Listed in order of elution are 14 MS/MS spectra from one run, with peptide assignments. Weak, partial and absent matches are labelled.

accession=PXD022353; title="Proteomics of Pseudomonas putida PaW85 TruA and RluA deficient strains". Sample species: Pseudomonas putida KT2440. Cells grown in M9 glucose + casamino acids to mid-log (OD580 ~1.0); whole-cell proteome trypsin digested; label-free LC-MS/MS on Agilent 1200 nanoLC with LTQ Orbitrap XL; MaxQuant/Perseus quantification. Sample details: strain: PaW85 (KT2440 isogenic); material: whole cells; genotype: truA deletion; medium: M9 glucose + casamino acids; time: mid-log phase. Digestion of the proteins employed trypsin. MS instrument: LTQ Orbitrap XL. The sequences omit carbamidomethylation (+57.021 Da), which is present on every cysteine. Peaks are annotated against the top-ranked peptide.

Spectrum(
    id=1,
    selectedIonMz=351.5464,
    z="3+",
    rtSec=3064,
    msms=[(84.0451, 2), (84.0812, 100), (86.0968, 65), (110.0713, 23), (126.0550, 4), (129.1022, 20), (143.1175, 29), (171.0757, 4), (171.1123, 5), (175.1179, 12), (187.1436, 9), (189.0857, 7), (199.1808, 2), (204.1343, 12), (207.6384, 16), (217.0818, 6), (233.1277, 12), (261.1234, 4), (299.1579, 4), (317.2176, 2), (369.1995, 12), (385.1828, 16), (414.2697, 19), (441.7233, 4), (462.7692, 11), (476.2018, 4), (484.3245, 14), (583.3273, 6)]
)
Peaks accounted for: 204.1343: y2, 317.2176: y3, 414.2697: y4, 207.6384: y4^2, 462.7692: y8^2, 129.1022: y1-H2O, 84.0812: immonium K-NH3, 86.0968: immonium L/I, 110.0713: immonium H
Rank 1: KPYLHPLGK
Match probability: 0.99
Runners-up: n/a
Precursor mass error: -0.5 ppm
Matched intensity: 63%
Bonds covered: 4 of 8
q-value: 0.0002
From protein: Acylneuraminate cytidylyltransferase (PP_1790, Q88LY6)
Species: Pseudomonas putida

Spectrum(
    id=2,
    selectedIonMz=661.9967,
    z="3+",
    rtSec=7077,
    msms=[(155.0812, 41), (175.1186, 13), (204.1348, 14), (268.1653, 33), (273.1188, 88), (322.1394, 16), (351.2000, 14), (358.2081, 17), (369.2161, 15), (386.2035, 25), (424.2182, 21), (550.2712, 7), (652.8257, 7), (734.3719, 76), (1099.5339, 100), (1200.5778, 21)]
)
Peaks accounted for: 204.1348: y2, 1099.5339: y11, 550.2712: y11^2, 1200.5778: y12, 734.3719: y15^2, 273.1188: b3, 386.2035: b4, 358.2081: a4, 155.0812: internal PG, 268.1653: internal PGI
Rank 1: TGNIMPGITPSSIHTSADGK
Match probability: 0.90
Runners-up: n/a
Precursor mass error: -2.5 ppm
Matched intensity: 83%
Bonds covered: 6 of 19
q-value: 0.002
From protein: CAIB/BAIF family protein (PP_1475, Q88MU3)
Species: Pseudomonas putida

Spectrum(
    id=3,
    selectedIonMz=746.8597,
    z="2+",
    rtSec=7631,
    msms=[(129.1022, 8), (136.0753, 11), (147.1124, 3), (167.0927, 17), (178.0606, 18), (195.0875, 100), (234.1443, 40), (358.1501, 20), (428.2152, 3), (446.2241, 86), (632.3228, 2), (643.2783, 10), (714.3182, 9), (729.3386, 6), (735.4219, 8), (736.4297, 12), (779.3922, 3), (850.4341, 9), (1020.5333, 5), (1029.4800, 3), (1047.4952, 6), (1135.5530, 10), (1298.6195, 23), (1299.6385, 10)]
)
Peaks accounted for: 147.1124: y1, 234.1443: y2, 446.2241: y4, 632.3228: y6, 779.3922: y7, 850.4341: y8, 1020.5333: y10, 1135.5530: y11, 1298.6195: y12, 195.0875: b2, 358.1501: b3, 643.2783: b6, 714.3182: b7, 1047.4952: b10, 129.1022: y1-H2O, 428.2152: y4-H2O, 1029.4800: b10-H2O, 167.0927: a2, 136.0753: immonium Y
Rank 1: GHYDGLAFSVPDSK
Match probability: 0.99
Runners-up: n/a
Precursor mass error: +3.6 ppm
Matched intensity: 87%
Bonds covered: 9 of 13
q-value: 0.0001
From protein: N-acetyl-gamma-glutamyl-phosphate reductase 1 (argC1, Q88QQ6)
Species: Pseudomonas putida

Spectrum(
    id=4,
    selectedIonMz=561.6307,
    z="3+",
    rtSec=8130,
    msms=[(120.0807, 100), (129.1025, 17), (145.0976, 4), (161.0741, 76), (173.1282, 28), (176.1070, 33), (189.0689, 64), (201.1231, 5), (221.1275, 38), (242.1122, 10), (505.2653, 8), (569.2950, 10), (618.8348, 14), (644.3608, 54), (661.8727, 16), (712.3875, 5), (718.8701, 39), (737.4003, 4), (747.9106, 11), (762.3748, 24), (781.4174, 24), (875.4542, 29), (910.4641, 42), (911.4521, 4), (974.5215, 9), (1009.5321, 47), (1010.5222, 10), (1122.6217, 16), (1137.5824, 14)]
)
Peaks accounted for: 644.3608: y6, 781.4174: y7, 910.4641: y8, 1009.5321: y9, 505.2653: y9^2, 1122.6217: y10, 661.8727: y12^2, 712.3875: y13^2, 747.9106: y14^2, 189.0689: b2, 129.1025: y1-H2O, 161.0741: a2, 173.1282: internal SL-CO, 201.1231: internal SL
Rank 1: GMATSLLVEHPLTGEK
Match probability: 0.99
Runners-up: n/a
Precursor mass error: -0.4 ppm
Matched intensity: 55%
Bonds covered: 8 of 15
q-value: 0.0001
From protein: Leucine--tRNA ligase (leuS, Q88DN1)
Species: Pseudomonas putida
Looks chimeric with: FTAEVYVLSKEEGGR (3+, m/z 562.29): 762.3748: y7, 875.4542: y8, 974.5215: y9, 1010.5222: b9, 1137.5824: y10

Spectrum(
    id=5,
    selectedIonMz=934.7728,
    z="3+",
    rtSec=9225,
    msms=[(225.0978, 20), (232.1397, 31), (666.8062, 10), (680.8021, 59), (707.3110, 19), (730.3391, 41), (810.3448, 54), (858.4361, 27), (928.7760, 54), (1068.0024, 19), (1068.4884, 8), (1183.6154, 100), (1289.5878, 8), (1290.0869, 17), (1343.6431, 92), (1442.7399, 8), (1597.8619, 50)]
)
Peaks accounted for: 232.1397: y2, 858.4361: y9, 1183.6154: y12, 1343.6431: y13, 1289.5878: y25^2, 225.0978: b2, 680.8021: b13^2, 730.3391: b14^2, 810.3448: b15^2, 928.7760: precursor-H2O^3, 1290.0869: y25^2 13C
Rank 1: HSDSGAAHFIAEHVCPEVAVINGGDGR
Match probability: 0.60
Runners-up: n/a

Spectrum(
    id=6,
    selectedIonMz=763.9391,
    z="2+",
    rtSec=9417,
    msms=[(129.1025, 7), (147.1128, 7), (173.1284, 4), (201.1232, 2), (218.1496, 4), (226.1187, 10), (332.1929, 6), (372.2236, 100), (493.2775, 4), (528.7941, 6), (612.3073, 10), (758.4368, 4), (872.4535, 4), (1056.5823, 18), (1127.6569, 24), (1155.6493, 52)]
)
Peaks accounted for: 147.1128: y1, 218.1496: y2, 372.2236: y4, 612.3073: b6, 872.4535: b8, 493.2775: b9^2, 1056.5823: b10, 528.7941: b10^2, 1155.6493: b11, 129.1025: y1-H2O, 201.1232: y2-NH3, 1127.6569: a11, 226.1187: internal PGA
Rank 1: SVRPGDLFLAVPGAK
Match probability: 0.99
Runners-up: n/a
Precursor mass error: +1.3 ppm
Matched intensity: 94%
Bonds covered: 7 of 14
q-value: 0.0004
From protein: UDP-N-acetylmuramoyl-L-alanyl-D-glutamate--2,6-diaminopimelate ligase (murE, Q88N81)
Species: Pseudomonas putida

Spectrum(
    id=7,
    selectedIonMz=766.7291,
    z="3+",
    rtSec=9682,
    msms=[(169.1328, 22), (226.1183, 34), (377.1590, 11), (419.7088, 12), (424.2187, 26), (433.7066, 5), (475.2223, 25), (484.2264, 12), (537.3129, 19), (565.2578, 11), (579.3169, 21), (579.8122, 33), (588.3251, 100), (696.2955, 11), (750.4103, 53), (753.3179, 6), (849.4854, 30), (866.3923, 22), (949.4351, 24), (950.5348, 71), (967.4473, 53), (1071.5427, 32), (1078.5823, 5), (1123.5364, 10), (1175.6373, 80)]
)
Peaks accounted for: 424.2187: y4, 537.3129: y5, 750.4103: y7, 849.4854: y8, 950.5348: y9, 1078.5823: y10, 1175.6373: y11, 588.3251: y11^2, 1071.5427: y20^2, 1123.5364: b11, 579.3169: y11-H2O^2, 579.8122: y11-NH3^2, 226.1183: internal PQ, 565.2578: internal PVCAH, 696.2955: internal PVCAHM
Rank 1: GVPVCAHMGLTPQTVNVLGGYK
Match probability: 0.90
Runners-up: n/a
Precursor mass error: -0.2 ppm
Matched intensity: 74%
Bonds covered: 8 of 21
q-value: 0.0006
From protein: 3-methyl-2-oxobutanoate hydroxymethyltransferase (panB, Q88DW9)
Species: Pseudomonas putida

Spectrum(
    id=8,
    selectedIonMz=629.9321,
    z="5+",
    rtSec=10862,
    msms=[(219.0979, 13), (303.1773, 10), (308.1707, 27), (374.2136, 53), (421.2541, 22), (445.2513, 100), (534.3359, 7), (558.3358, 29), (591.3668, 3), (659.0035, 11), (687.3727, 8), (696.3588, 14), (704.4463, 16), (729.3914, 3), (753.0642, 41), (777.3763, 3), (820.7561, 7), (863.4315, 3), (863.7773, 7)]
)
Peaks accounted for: 303.1773: y2, 374.2136: y3, 445.2513: y4, 558.3358: y5, 687.3727: y6, 308.1707: b3, 421.2541: b4, 534.3359: b5, 591.3668: b6, 704.4463: b7, 696.3588: b20^3, 729.3914: b21^3, 753.0642: b22^3, 863.4315: b25^3
Rank 1: AVHILGLLSDGGVHSHQDHLVAMAELAAQR
Match probability: 0.45
Runners-up: AVHLLGLLSDGGVHSHQDHIVAMAELAAQR [0.45]

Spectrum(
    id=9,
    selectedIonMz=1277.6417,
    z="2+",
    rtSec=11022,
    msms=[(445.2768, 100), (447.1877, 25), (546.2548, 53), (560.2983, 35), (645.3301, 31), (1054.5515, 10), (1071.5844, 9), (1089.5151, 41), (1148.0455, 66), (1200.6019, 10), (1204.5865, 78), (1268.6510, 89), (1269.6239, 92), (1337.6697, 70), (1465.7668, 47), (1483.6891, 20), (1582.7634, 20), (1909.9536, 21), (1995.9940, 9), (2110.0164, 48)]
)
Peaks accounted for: 445.2768: y4, 560.2983: y5, 1071.5844: y10, 1200.6019: y11, 1337.6697: y12, 1465.7668: y13, 1909.9536: y17, 1054.5515: y19^2, 447.1877: b4, 546.2548: b5, 645.3301: b6, 1089.5151: b10, 1483.6891: b13, 1582.7634: b14, 2110.0164: b19, 1148.0455: b21^2, 1204.5865: b22^2, 1268.6510: precursor-H2O^2
Rank 1: PSFDVVSELDKHEVQNAVDNAIK
Match probability: 0.99
Runners-up: n/a
Precursor mass error: -0.9 ppm
Matched intensity: 88%
Bonds covered: 12 of 22
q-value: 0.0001
From protein: Nucleotide-binding protein PP_1352 (PP_1352, P59560)
Species: Pseudomonas putida

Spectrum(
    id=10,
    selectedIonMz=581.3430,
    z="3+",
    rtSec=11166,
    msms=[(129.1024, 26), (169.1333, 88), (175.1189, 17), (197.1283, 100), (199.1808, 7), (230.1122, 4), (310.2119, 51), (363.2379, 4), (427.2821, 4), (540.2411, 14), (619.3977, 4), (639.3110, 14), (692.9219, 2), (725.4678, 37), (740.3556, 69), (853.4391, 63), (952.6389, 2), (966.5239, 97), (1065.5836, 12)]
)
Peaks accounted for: 175.1189: y1, 725.4678: y7, 363.2379: y7^2, 427.2821: y8^2, 952.6389: y9, 619.3977: y11^2, 692.9219: y12^2, 230.1122: b3
Rank 1: AGTQFWVVKPALGLVR
Match probability: 0.90
Runners-up: n/a
Precursor mass error: +1.9 ppm
Matched intensity: 12%
Bonds covered: 7 of 15
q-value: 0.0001
From protein: Paraquat-inducible protein B (PP_0599, Q88Q96)
Species: Pseudomonas putida

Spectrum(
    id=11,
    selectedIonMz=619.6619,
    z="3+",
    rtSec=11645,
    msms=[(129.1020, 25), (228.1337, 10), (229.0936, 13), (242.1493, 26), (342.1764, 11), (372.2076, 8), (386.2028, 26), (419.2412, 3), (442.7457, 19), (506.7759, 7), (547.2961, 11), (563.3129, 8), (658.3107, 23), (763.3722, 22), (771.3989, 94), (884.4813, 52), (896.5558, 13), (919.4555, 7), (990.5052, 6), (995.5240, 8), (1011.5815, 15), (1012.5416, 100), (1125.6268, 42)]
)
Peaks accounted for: 419.2412: y3, 547.2961: y4, 763.3722: y6, 919.4555: y8, 990.5052: y9, 229.0936: b2, 342.1764: b3, 995.5240: b10
Rank 1: NNLILAPMAGVTDQPFR
Match probability: 0.90
Runners-up: n/a
Precursor mass error: +1.3 ppm
Matched intensity: 15%
Bonds covered: 8 of 16
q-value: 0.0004
From protein: tRNA-dihydrouridine synthase B (dusB, Q88DK5)
Species: Pseudomonas putida

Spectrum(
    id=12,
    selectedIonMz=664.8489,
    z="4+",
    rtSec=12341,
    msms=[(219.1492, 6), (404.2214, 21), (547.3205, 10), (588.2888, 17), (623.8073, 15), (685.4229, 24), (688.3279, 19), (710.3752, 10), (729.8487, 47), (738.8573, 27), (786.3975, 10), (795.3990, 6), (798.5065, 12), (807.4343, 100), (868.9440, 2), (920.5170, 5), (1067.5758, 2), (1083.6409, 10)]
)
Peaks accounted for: 547.3205: y5, 710.3752: y6, 807.4343: y7, 404.2214: y7^2, 920.5170: y8, 1067.5758: y9, 588.2888: b10^2, 623.8073: b11^2, 688.3279: b12^2, 738.8573: b13^2, 795.3990: b14^2, 868.9440: b15^2, 729.8487: b13-H2O^2, 786.3975: b14-H2O^2
Rank 1: GRPHQLEELDAETLFLPYATSLR
Match probability: 0.90
Runners-up: n/a
Precursor mass error: +0.3 ppm
Matched intensity: 85%
Bonds covered: 9 of 22
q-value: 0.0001
From protein: Glutamate--cysteine ligase (gshA, Q88R90)
Species: Pseudomonas putida

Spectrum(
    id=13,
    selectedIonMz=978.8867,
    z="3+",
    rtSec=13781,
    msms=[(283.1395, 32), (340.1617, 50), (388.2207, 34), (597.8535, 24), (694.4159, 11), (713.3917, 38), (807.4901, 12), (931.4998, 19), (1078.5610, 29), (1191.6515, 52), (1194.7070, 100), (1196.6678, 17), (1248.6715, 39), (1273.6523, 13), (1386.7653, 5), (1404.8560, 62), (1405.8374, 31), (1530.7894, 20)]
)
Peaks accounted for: 388.2207: y4, 1194.7070: y12, 597.8535: y12^2, 1404.8560: y14, 931.4998: b8, 1078.5610: b9, 1191.6515: b10, 1248.6715: b11, 1530.7894: b14, 694.4159: y14-NH3^2, 283.1395: internal PGQ, 340.1617: internal GPGQ
Rank 1: LHPQVDLQFIGPGQPIPAADLIILPGSK
Match probability: 0.90
Runners-up: n/a
Precursor mass error: +0.1 ppm
Matched intensity: 80%
Bonds covered: 7 of 27
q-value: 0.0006
From protein: Cobyric acid synthase (cobQ, Q88M97)
Species: Pseudomonas putida

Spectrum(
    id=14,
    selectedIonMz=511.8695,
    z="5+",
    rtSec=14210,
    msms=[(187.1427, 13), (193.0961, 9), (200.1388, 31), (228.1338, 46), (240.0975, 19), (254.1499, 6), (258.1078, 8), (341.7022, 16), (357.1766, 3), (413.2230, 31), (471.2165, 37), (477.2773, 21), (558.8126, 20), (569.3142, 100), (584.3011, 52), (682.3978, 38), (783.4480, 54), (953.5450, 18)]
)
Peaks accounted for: 413.2230: y3, 569.3142: y5, 682.3978: y6, 341.7022: y6^2, 783.4480: y7, 953.5450: y9, 477.2773: y9^2, 558.8126: y10^2, 228.1338: b2, 471.2165: b4, 584.3011: b5, 200.1388: a2, 240.0975: internal EQ-H2O, 258.1078: internal EQ, 357.1766: internal LDQ
Rank 1: NLDQLIEQINNSGYGLTLGVHTR
Match probability: 0.45
Runners-up: NLDQLIQQINDSGYGLTLGVHTR [0.45]